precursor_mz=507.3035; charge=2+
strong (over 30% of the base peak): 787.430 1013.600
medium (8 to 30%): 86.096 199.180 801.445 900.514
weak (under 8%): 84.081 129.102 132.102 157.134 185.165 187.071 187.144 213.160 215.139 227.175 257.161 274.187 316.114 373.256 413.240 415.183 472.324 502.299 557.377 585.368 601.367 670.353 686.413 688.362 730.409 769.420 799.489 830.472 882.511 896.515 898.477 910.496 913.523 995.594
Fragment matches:
274.187,y2
373.256,y3
472.324,y4
601.367,y5
730.409,y6
787.430,y7
900.514,y8
227.175,b2
413.240,b4
896.515,b8
257.161,y2-NH3
769.420,y7-H2O
882.511,y8-H2O
199.180,a2
1013.600,parent
187.071,internal-GE
316.114,internal-GEE
415.183,internal-GEEV
86.096,imm L/I
Proposed peptide: LLGEEVVRV
Reliability: very strong, 99%
Elemental formula: C45H80N12O14 | Error: +0.7 ppm | Matched intensity: 80% | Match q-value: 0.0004 | Protein: Telomere length regulation protein TEL2 homolog (TELO2, Q9Y4R8) | Taxon: Homo sapiens | Measured neutral mass: 1012.592 Da

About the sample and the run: The biological source of the sample is Homo sapiens. The analysis was done without digesting the sample with a protease. Mass spectrometer: Orbitrap Fusion.